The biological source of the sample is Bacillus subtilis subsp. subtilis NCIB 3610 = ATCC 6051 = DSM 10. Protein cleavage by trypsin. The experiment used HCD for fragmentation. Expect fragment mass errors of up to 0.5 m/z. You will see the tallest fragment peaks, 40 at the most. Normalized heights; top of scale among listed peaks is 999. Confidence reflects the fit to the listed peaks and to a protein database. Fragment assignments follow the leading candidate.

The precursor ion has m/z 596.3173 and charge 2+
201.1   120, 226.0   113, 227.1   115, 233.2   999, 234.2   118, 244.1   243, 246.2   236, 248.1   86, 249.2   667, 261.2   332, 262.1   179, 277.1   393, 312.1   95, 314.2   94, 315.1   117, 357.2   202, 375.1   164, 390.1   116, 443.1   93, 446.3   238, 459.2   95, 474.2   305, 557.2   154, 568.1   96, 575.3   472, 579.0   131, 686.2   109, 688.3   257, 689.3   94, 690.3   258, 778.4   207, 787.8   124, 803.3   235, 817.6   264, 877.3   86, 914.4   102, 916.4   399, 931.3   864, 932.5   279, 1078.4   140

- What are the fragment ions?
  a2 (233.2); y2 (246.2); b2 (261.2); b3-H2O or y3-H2O (357.2); y3 or b3 (375.1); y4 (446.3); y5-H2O (557.2); y5 (575.3); y6 (688.3); y6 iso1 (689.3); y7 or b7 (817.6); y8-NH3 (914.4); y8 (931.3); y8 iso1 (932.5); y9 (1078.4)

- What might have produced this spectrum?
  LFNEIEAEVK (0.99)

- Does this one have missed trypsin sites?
  Missed cleavages: none.

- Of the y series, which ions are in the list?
  y2, y4, y5, y6, y8 and y9.

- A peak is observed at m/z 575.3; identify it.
  m/z 575.3 is identified as y5, representing the last 5 residues (EAEVK), charge 1+.

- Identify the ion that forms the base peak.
  m/z 233.2 is due to a2, that is, the first 2 residues (LF), charge 1+, minus CO.